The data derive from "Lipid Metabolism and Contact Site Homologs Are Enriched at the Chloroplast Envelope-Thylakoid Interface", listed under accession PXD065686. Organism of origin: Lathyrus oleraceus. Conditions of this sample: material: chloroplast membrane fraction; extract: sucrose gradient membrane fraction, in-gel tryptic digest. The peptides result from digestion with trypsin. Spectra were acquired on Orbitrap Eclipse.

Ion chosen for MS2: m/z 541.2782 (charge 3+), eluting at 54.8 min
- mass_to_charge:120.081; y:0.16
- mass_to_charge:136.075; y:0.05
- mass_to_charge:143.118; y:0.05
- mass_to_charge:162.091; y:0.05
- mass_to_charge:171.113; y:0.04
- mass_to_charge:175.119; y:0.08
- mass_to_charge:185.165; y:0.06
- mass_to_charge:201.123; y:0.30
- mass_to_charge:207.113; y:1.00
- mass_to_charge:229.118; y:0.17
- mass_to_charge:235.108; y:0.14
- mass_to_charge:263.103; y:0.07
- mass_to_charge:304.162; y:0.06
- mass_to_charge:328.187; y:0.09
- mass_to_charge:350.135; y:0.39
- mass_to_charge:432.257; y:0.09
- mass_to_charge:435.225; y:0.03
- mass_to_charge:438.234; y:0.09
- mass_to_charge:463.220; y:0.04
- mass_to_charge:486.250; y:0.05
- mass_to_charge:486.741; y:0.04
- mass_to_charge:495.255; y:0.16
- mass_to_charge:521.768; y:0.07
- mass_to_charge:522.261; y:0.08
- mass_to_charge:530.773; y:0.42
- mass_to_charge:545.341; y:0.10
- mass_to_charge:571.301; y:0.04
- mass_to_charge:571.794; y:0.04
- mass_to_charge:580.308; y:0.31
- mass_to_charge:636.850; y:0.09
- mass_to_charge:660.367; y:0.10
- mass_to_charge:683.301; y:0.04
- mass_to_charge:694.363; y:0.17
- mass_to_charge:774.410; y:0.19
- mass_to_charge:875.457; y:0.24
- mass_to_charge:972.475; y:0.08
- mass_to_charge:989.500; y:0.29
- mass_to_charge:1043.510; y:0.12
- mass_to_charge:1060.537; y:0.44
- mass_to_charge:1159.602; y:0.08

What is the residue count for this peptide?
Residues: 14.

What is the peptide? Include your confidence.
SFDLVANTNDIKER [confident, 99%]

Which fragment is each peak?
175.12 = y1 | 304.16 = y2 | 432.26 = y3 | 545.34 = y4 | 660.37 = y5 | 774.41 = y6 | 875.46 = y7 | 438.23 = y7(2+) | 989.50 = y8 | 495.26 = y8(2+) | 1060.54 = y9 | 530.77 = y9(2+) | 1159.60 = y10 | 580.31 = y10(2+) | 636.85 = y11(2+) | 694.36 = y12(2+) | 235.11 = b2 | 350.14 = b3 | 463.22 = b4 | 972.48 = y8-17 | 486.25 = y8-18(2+) | 486.74 = y8-17(2+) | 1043.51 = y9-17 | 521.77 = y9-18(2+) | 522.26 = y9-17(2+) | 571.30 = y10-18(2+) | 571.79 = y10-17(2+) | 207.11 = a2 | 435.23 = a4 | 143.12 = int(VA-28) | 171.11 = int(VA) | 201.12 = int(DL-28) | 229.12 = int(DL) | 263.10 = int(FD) | 328.19 = int(DLV) | 120.08 = imm. F

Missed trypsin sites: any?
1, namely after K12.

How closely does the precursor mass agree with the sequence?
We calculate m/z 541.2775, so the error is +1.2 ppm.

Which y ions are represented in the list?
y1, y2, y3, y4, y5, y6, y7, y8, y9, y10, y11 and y12.